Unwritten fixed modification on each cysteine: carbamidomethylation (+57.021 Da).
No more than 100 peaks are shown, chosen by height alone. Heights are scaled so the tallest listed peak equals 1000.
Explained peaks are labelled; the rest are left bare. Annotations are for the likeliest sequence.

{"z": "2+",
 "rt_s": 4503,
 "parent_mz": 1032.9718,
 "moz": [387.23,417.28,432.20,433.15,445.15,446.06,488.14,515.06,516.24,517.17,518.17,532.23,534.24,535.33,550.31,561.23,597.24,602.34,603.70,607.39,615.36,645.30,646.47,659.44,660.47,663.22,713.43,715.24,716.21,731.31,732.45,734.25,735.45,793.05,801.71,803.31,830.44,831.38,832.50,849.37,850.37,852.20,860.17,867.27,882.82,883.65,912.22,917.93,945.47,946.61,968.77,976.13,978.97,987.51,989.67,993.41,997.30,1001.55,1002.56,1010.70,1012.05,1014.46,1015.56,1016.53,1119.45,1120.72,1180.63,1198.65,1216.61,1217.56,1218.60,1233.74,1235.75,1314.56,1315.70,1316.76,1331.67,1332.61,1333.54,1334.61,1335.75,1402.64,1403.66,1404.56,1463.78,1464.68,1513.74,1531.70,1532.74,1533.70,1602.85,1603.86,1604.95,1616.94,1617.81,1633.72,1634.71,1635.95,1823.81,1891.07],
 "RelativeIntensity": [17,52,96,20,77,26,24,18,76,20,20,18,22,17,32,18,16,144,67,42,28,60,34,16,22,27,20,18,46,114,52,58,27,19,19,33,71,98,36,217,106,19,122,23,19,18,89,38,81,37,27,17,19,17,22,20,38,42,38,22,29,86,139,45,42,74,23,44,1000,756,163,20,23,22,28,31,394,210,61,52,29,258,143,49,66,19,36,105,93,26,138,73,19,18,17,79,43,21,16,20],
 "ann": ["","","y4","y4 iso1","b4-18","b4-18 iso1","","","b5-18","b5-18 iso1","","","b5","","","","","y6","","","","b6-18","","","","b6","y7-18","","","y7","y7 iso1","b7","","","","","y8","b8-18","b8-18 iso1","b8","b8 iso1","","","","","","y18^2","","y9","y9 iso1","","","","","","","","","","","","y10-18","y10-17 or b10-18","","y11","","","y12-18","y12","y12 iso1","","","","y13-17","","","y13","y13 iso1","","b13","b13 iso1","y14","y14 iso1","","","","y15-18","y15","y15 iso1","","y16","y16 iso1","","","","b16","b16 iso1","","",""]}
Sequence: ELGYAEADPSSDVEGLDAAR [0.99]
PTMs: none | Molecular formula: C86H133N23O36 | Calculated mass: 2063.9284 Da | Precursor error: +0.3 ppm | Backbone bonds with an ion: 12 of 19 | From protein: Homoserine dehydrogenase (HNR31_002423, A0A7W0BZ40) | Position in protein: 186-205 | Organism: Thermaerobacillus caldiproteolyticus | Observed mass: 2063.929 Da | Residues the ladder does not order: E1-L2, G3-Y4, G15-L16, D17-R20

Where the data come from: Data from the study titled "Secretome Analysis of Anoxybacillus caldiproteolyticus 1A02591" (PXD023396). The sample analysed here came from Thermaerobacillus caldiproteolyticus. Conditions of this sample: strain: 1A02591; material: culture supernatant (secretome); medium: casein medium (0.3% casein, 0.2% yeast extract, artificial seawater, pH 7.5); time: 12 h growth at 55°C; extract: TCA/acetone precipitated proteins, trypsin digest; genome: JAEILW000000000. The digest was prepared with trypsin. The instrument was LTQ Orbitrap Elite, and the fragmentation method was CID. Expect fragment mass errors of up to 0.5 m/z.